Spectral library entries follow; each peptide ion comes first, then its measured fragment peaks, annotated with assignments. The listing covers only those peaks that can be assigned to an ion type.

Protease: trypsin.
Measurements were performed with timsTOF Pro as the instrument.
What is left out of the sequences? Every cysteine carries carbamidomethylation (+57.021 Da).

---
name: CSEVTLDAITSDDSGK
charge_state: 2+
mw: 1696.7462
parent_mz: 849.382
MZ: [330.163, 359.099, 377.111, 406.192, 448.184, 476.176, 521.217, 549.234, 559.214, 577.231, 608.248, 661.315, 690.312, 691.289, 709.299, 805.334, 822.382, 858.363, 876.371, 893.415, 971.451, 990.432, 1008.443, 1121.527, 1222.580, 1321.646]
rel_int: [6, 34, 59, 12, 26, 30, 10, 10, 34, 23, 8, 8, 5, 8, 76, 12, 43, 8, 12, 44, 6, 8, 100, 49, 80, 22]
annotation: ["int EVT", "b3-H2O+", "b3+", "y4+", "a4+", "b4+", "y5+", "a5+", "b5-H2O+", "b5+", "y6+", "y13++", "b6+", "y7-H2O+", "y7+", "b7+", "y8+", "b8-H2O+", "b8+", "y9+", "b9-H2O+", "y10-H2O+", "y10+", "y11+", "y12+", "y13+"]
Confidence: 0.99

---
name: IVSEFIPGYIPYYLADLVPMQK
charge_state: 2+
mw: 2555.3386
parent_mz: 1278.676
MZ: [364.147, 429.233, 463.219, 477.233, 503.262, 548.305, 558.289, 576.301, 602.332, 661.389, 671.376, 689.385, 715.417, 786.443, 830.442, 843.460, 901.487, 1006.520, 1119.606, 1550.823, 1867.964, 1981.044, 2344.190, 2556.339]
rel_int: [1, 2, 2, 5, 27, 4, 2, 29, 4, 8, 4, 68, 2, 3, 1, 2, 1, 12, 15, 2, 19, 6, 2, 100]
annotation: ["int SEF", "b4+", "int VSEF", "int SEFI", "y4+", "a5+", "b5-H2O+", "b5+", "y5+", "a6+", "b6-H2O+", "b6+", "y6+", "b7+", "y7+", "b8+", "y8+", "b9+", "b10+", "y13+", "y16+", "y17+", "y20+", "precursor+"]
Confidence: 0.99

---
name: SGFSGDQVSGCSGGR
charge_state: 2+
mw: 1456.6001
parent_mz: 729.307
MZ: [292.126, 361.151, 376.192, 388.149, 407.152, 418.173, 533.203, 536.225, 551.208, 575.231, 593.246, 657.280, 661.262, 662.244, 679.264, 680.278, 720.800, 721.305, 721.805, 750.345, 760.322, 778.337, 779.346, 890.377, 907.405, 1005.404, 1022.437, 1079.453, 1149.464, 1166.483, 1295.547, 1457.605]
rel_int: [6, 2, 4, 7, 2, 6, 3, 4, 9, 5, 36, 6, 8, 4, 9, 100, 7, 8, 10, 3, 11, 10, 51, 8, 19, 2, 7, 12, 2, 15, 8, 43]
annotation: ["b3+", "b4-H2O+", "y4+", "int SGDQ", "int FSGD", "b5-H2O+", "b6-H2O+", "y5+", "b6+", "y6-H2O+", "y6+", "y13++", "b7-H2O+", "b7-NH3+", "b7+", "y7+", "precursor-NH3++", "precursor-NH3++ 13C", "precursor-NH3++ 13C2", "a8+", "b8-H2O+", "b8+", "y8+", "y9-NH3+", "y9+", "y10-NH3+", "y10+", "y11+", "y12-NH3+", "y12+", "y13-H2O+", "precursor+"]
Confidence: 0.99